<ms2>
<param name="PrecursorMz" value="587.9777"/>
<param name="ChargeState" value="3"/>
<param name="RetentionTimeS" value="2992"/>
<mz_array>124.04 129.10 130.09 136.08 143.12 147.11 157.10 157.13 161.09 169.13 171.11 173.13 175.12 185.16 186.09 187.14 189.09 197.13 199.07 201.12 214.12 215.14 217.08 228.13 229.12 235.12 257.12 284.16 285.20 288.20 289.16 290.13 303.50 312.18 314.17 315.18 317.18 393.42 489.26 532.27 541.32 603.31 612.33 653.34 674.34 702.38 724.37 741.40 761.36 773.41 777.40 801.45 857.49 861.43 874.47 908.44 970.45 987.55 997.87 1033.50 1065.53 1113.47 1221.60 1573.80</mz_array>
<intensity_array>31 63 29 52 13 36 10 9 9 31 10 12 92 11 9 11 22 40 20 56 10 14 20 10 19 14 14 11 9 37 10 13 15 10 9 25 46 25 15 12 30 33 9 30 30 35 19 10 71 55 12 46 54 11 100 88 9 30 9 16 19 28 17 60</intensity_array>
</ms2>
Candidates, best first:
  RRLDEAIFSGQWQR: 99%
Mods: none | Elemental formula: C77H120N26O22 | Explained intensity: 24% | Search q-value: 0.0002 | Precursor neutral mass: 1760.911 Da | Order not shown by the fragments: R1-D4, E5-A6, G10-Q11, W12-Q13
What each peak is: {"y1": 175.12, "y3": 489.26, "y5": 674.34, "y6": 761.36, "y7": 908.44, "y10": 1221.60, "b4": 541.32, "b6": 741.40, "b5-NH3": 653.34, "b6-NH3": 724.37, "internal EAI": 314.17}

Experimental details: The sample was taken from Schistosoma mansoni. The sample: material: esophageal fragment; time: adult, 45 days after mouse infection. Digestion of the proteins employed trypsin.